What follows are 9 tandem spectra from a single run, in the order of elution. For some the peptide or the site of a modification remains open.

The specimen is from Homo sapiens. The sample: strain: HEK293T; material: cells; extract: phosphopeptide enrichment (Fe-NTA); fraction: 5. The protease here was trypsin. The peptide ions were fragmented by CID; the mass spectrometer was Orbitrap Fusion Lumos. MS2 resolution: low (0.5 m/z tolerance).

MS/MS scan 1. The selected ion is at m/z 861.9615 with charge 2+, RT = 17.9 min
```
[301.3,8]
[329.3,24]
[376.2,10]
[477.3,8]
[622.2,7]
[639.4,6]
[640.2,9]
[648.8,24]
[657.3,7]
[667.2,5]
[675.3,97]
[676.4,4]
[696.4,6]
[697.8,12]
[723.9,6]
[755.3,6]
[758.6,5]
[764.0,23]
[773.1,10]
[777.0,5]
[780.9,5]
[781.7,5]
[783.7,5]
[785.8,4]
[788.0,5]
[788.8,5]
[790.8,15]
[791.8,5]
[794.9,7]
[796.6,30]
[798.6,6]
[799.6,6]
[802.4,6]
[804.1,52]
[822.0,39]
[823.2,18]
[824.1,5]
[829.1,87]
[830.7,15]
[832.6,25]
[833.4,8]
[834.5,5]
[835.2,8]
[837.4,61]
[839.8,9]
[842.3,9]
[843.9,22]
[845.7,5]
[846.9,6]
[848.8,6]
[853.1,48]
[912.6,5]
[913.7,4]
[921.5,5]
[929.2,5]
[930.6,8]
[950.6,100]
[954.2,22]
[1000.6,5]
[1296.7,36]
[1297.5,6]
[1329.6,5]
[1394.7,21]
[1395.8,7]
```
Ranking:
* (tmt)-VPAQANGT(ph)PTTK(tmt) 98%
Chemical formula: C66[13C]8H126N17[15N]2O25P; Theoretical neutral mass: 1721.9119 Da; Explained intensity: 42%; Measured neutral mass: 1721.908 Da; Residues whose order the peaks leave open: P2-A5, N6-T8, P9-T10
Assigned peaks: y1 (376.2); y2 (477.3); y4 (675.3); y11 (1394.7); y11²⁺ (697.8); b1 (329.3); b5 (696.4); y4-H2O (657.3); y5-H3PO4 (758.6); y8-H3PO4 (1000.6); y10-H2O²⁺ (640.2); y11-H3PO4 (1296.7); y11-H3PO4²⁺ (648.8); b8-H3PO4 (950.6); b11-H2O (1329.6); a1 (301.3); precursor-H2O²⁺ (853.1); y4 13C (676.4); y11 13C (1395.8)

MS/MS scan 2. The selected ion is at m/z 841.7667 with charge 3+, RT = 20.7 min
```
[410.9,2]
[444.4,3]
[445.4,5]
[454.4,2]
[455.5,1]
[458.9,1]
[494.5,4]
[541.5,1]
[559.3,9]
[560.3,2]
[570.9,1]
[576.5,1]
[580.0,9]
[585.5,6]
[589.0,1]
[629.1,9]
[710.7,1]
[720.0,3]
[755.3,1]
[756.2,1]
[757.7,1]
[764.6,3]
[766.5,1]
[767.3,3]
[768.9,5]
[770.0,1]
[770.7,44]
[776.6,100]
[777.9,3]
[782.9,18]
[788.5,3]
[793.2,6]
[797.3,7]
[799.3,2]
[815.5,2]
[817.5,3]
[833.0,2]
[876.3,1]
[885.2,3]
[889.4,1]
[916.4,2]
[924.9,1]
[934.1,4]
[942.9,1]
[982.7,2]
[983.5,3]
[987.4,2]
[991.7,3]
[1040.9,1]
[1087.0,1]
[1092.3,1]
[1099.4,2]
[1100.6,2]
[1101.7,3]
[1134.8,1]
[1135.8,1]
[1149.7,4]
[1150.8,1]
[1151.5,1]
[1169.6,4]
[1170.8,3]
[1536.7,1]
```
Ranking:
* (tmt)-VDDK(tmt)PSS(ph)PGDS(ph)SK(tmt)K(tmt) 55%
* (tmt)-VDDK(tmt)PSS(ph)PGDSS(ph)K(tmt)K(tmt) 40%
Measured neutral mass: 2522.278 Da
Assigned peaks (best match): y4 (987.4); y4²⁺ (494.5); y7²⁺ (629.1); b2 (444.4); b3 (559.3); b4 (916.4); b6 (1100.6); b10²⁺ (768.9); y4-H3PO4²⁺ (445.4); y7-H3PO4²⁺ (580.0); y11-H3PO4²⁺ (934.1); y12-H3PO4²⁺ (991.7); b7-H3PO4 (1169.6); b7-H3PO4²⁺ (585.5); b10-H3PO4²⁺ (720.0); b3 13C (560.3); b7-H3PO4 13C (1170.8)

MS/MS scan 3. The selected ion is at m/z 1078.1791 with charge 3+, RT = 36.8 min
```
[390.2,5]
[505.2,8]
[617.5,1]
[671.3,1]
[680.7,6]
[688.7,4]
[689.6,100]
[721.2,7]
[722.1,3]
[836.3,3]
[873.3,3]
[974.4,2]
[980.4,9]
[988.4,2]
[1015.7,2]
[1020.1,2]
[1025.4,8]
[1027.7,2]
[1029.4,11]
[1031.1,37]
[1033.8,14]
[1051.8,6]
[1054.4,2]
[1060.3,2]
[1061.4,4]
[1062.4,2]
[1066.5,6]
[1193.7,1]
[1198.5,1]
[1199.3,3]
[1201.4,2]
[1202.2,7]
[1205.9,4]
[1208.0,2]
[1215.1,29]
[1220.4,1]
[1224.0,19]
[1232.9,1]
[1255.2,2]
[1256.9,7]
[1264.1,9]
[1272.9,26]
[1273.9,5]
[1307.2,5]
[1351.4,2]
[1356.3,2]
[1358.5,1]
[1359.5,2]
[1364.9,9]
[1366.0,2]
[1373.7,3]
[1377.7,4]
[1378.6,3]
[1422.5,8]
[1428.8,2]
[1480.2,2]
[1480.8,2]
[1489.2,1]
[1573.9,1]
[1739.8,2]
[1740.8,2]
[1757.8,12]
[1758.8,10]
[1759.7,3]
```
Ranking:
* (tmt)-LSSGDPSTSPSLSQTT(ph)PSK(tmt)DTDDQSR 70%
* (tmt)-LSSGDPSTSPSLSQTTPS(ph)K(tmt)DTDDQSR 10%
* (tmt)-LSSGDPSTSPSLSQT(ph)TPSK(tmt)DTDDQSR 10%
* (tmt)-LSSGDPSTSPSLS(ph)QTTPSK(tmt)DTDDQSR 5%
Measured neutral mass: 3231.515 Da
Assigned peaks (best match): y3 (390.2); y4 (505.2); y6 (721.2); y7 (836.3); y10 (1377.7); y20²⁺ (1224.0); y21²⁺ (1272.9); b7 (873.3); b9 (1061.4); b19²⁺ (1199.3); b20²⁺ (1256.9); b21²⁺ (1307.2); b22²⁺ (1364.9); y10-H2O (1359.5); y20-H2O²⁺ (1215.1); b16-H3PO4 (1757.8); b25-H3PO4²⁺ (1480.8); y10²⁺ or b5 (689.6); y16-NH3²⁺ or y16-H2O²⁺ (1029.4); y21-NH3²⁺ or y21-H2O²⁺ (1264.1); y6 13C (722.1); b9 13C (1062.4); y10 13C (1378.6); b16-H3PO4 13C (1758.8)

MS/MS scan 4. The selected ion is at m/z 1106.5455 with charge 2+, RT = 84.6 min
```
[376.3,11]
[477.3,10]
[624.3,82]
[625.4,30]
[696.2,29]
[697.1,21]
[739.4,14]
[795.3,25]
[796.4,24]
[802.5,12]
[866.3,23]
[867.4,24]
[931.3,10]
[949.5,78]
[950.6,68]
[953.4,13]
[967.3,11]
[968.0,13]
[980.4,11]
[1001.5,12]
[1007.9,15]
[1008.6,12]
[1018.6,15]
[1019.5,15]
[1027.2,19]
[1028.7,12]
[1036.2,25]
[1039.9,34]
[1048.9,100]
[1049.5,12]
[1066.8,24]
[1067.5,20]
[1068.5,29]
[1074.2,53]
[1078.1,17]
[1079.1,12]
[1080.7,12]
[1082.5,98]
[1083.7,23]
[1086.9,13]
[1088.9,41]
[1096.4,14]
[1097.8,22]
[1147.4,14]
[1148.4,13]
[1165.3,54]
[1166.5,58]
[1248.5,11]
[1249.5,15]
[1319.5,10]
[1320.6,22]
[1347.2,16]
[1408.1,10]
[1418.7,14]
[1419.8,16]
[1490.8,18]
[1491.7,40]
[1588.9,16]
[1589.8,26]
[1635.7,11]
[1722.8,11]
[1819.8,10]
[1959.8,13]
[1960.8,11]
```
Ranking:
* (tmt)-YSSEVATES(ph)PLDFTK(tmt) 99%
Chemical formula: C90[13C]8H153N18[15N]2O35P; Theoretical neutral mass: 2211.0754 Da; Explained intensity: 30%; Measured neutral mass: 2211.076 Da; Residues whose order the peaks leave open: S2-E4, T7-E8, P10-L11
Assigned peaks: y1 (376.3); y2 (477.3); y3 (624.3); y4 (739.4); y6 (949.5); y14 (1819.8); b4 (696.2); b5 (795.3); b6 (866.3); b8 (1096.4); y7-H3PO4 (1018.6); y8-H3PO4 (1147.4); y9-H3PO4 (1248.5); y10-H3PO4 (1319.5); y11-H3PO4 (1418.7); b12-H3PO4 (1490.8); a8 (1068.5); y3 13C (625.4); y8-H3PO4 13C (1148.4); y11-H3PO4 13C (1419.8)

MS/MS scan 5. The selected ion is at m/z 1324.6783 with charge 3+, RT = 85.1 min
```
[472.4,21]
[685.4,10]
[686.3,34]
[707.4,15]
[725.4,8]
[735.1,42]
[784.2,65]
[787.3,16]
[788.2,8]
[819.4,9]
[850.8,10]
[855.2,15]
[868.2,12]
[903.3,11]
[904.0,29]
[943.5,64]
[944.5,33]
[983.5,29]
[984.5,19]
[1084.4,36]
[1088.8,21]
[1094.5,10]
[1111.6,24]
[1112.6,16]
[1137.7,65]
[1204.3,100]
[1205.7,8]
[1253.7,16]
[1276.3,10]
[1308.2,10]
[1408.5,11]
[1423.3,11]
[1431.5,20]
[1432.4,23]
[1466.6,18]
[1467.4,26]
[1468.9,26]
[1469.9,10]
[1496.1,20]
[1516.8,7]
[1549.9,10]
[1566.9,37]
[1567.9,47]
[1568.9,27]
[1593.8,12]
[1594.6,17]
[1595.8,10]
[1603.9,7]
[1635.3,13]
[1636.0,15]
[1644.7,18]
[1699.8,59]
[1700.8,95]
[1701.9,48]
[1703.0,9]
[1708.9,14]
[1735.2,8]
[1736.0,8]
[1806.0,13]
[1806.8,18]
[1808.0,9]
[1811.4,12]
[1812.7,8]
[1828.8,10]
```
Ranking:
* (tmt)-SSVK(tmt)T(ph)PETVVPAAPELQPSTSTDQPVTPEPTSR 35%
* (tmt)-SS(ph)VK(tmt)TPETVVPAAPELQPSTSTDQPVTPEPTSR 30%
* (tmt)-S(ph)SVK(tmt)TPETVVPAAPELQPSTSTDQPVTPEPTSR 20%
* (tmt)-SSVK(tmt)TPET(ph)VVPAAPELQPSTSTDQPVTPEPTSR 5%
Measured neutral mass: 3971.013 Da
Assigned peaks (best match): y6 (686.3); y7 (787.3); y9 (983.5); y10 (1111.6); y16 (1699.8); y16²⁺ (850.8); y20²⁺ (1084.4); y28²⁺ (1466.6); y30²⁺ (1735.2); y32²⁺ (1828.8); b10 (1566.9); b10²⁺ (784.2); b12²⁺ (868.2); b13 (1806.0); b23²⁺ (1431.5); b26²⁺ (1593.8); y10-NH3 (1094.5); b5-H3PO4 (943.5); b5-H3PO4²⁺ (472.4); b10-H3PO4 (1468.9); b10-NH3 (1549.9); b10-H3PO4²⁺ (735.1); b31-H3PO4²⁺ (1806.8); b14-H3PO4²⁺ or b13²⁺ (903.3); y7 13C (788.2); b5-H3PO4 13C (944.5); y9 13C (984.5); y10 13C (1112.6); b10-H3PO4 13C (1469.9)

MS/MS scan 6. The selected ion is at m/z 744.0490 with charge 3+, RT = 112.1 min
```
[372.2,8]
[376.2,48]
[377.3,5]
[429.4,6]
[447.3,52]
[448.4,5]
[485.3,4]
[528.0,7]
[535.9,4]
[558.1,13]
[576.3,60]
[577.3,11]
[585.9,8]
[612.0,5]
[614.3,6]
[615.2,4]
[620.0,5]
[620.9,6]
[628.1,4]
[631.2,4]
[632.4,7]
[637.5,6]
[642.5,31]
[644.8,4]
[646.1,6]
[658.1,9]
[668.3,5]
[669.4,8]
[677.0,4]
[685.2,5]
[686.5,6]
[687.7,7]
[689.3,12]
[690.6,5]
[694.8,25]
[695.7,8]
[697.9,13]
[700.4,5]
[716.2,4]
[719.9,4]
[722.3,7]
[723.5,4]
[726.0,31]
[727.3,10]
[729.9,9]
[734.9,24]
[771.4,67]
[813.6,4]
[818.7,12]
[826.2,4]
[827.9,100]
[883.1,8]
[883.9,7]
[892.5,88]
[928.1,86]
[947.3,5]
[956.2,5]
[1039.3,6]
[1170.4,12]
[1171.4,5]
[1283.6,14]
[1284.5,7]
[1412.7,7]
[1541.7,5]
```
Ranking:
* (tmt)-MTST(ph)PETLLEEIEAK(tmt) 45%
* (tmt)-MTS(ph)TPETLLEEIEAK(tmt) 30%
* (tmt)-MT(ph)STPETLLEEIEAK(tmt) 15%
Measured neutral mass: 2229.125 Da
Assigned peaks (best match): y1 (376.2); y2 (447.3); y3 (576.3); y4 (689.3); b6 (956.2); b8 (1170.4); b8²⁺ (585.9); b9 (1283.6); b9²⁺ (642.5); b10 (1412.7); b11 (1541.7); b11²⁺ (771.4); b12²⁺ (827.9); b13²⁺ (892.5); b14²⁺ (928.1); y3-H2O (558.1); b4-H3PO4 (632.4); b10-H3PO4²⁺ (658.1); b10-H2O²⁺ (697.9); b11-H3PO4²⁺ (722.3); b12-H2O²⁺ or y5 (818.7); y1 13C (377.3); y2 13C (448.4); y3 13C (577.3); b8 13C (1171.4); b9 13C (1284.5)

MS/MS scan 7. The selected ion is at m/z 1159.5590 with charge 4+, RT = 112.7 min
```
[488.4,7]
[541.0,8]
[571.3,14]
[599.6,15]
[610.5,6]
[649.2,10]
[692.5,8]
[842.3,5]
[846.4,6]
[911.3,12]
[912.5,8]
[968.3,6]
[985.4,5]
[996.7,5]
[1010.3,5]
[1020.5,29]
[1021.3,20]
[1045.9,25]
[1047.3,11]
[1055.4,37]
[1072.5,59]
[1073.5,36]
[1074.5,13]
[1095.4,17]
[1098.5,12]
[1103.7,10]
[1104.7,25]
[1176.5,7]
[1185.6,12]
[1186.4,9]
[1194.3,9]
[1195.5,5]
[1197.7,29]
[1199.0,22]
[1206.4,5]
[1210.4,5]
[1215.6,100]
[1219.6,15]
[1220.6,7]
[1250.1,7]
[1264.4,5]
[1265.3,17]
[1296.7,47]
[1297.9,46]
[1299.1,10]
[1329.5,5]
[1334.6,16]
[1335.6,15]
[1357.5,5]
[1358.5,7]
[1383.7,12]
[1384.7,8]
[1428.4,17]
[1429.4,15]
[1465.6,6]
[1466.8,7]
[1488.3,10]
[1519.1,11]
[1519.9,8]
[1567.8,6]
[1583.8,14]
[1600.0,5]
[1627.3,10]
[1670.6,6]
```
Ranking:
* (tmt)-VLEPSETLVVSSET(ph)PTEVYPEPSTSTTMDFPESSAIEALR 50%
* (tmt)-VLEPSETLVVSS(ph)ETPTEVYPEPSTSTTMDFPESSAIEALR 15%
* (tmt)-VLEPSETLVVSSETPT(ph)EVYPEPSTSTTMDFPESSAIEALR 5%
Measured neutral mass: 4634.207 Da
Assigned peaks (best match): y8 (846.4); y10 (1072.5); y11 (1219.6); y11²⁺ (610.5); y12 (1334.6); y13 (1465.6); y19²⁺ (1020.5); y23²⁺ (1264.4); y24²⁺ (1329.5); y26²⁺ (1428.4); y27²⁺ (1519.1); b3 (571.3); b7 (985.4); b8 (1098.5); b9 (1197.7); b10 (1296.7); b11 (1383.7); b11²⁺ (692.5); b13 (1600.0); b21-H3PO4²⁺ (1250.1); b20-H3PO4²⁺ or b19²⁺ (1185.6); y10 13C (1073.5); y11 13C (1220.6); b10 13C (1297.9); y12 13C (1335.6); b11 13C (1384.7); y13 13C (1466.8)

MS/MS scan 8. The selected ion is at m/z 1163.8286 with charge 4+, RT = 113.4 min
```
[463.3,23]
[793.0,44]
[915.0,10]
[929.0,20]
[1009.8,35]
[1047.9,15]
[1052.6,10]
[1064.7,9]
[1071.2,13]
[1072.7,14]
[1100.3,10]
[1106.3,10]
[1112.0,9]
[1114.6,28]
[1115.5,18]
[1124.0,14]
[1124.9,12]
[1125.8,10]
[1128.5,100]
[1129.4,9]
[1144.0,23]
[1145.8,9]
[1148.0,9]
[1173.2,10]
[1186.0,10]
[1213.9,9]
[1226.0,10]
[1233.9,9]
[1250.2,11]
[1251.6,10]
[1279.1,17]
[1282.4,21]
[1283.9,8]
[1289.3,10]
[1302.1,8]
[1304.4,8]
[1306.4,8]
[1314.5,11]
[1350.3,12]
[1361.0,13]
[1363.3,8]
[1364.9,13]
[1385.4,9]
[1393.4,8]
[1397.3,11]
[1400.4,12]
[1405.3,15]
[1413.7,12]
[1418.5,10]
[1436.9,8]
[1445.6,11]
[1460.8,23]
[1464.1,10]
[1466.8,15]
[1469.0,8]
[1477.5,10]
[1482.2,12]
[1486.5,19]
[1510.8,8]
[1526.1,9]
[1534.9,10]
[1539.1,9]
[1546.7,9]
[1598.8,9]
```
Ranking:
* (tmt)-LGPQNFIDETS(ph)DIENLLK(tmt)EEEDYK(tmt)EENNDSK(tmt) 55%
* (tmt)-LGPQNFIDET(ph)SDIENLLK(tmt)EEEDYK(tmt)EENNDSK(tmt) 35%
Measured neutral mass: 4651.285 Da
Assigned peaks (best match): y2 (463.3); y7 (1064.7); y9²⁺ (793.0); y11²⁺ (915.0); y15²⁺ (1279.1); y17³⁺ (929.0); y19³⁺ (1009.8); y29³⁺ (1418.5); b8 (1114.6); b18²⁺ (1283.9); b21²⁺ (1477.5); b22²⁺ (1534.9); b11-H3PO4 (1413.7); b8 13C (1115.5)

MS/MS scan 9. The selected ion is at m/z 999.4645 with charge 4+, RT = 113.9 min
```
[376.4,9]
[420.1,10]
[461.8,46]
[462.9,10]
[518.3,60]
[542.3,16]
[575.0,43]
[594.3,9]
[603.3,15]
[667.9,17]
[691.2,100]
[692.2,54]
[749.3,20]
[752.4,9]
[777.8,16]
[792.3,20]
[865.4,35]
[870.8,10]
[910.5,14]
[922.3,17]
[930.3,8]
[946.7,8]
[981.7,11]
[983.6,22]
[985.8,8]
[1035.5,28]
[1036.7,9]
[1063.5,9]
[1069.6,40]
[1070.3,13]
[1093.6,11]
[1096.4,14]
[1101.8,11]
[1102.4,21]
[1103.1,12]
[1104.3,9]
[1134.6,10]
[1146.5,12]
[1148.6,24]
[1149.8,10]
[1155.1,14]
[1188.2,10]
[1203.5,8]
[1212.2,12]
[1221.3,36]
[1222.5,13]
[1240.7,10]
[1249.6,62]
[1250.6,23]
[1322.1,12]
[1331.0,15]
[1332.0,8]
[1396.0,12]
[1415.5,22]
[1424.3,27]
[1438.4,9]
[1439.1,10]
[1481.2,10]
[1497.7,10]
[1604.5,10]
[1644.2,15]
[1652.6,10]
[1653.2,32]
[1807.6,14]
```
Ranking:
* (tmt)-VVNPLIGLLGEYGGDSDY(ph)EEEEEEEQTPPPQPR 45%
* (tmt)-VVNPLIGLLGEYGGDSDYEEEEEEEQT(ph)PPPQPR 25%
* (tmt)-VVNPLIGLLGEYGGDS(ph)DYEEEEEEEQTPPPQPR 20%
Measured neutral mass: 3993.829 Da
Assigned peaks (best match): y5 (594.3); y6 (691.2); y7 (792.3); y20²⁺ (1221.3); y21²⁺ (1249.6); y22²⁺ (1331.0); y24²⁺ (1424.3); b3 (542.3); b5 (752.4); b6 (865.4); b7 (922.3); b7²⁺ (461.8); b8 (1035.5); b8²⁺ (518.3); b9 (1148.6); b9²⁺ (575.0); b11²⁺ (667.9); b12 (1497.7); b27²⁺ (1653.2); y6 13C (692.2); b8 13C (1036.7); b9 13C (1149.8)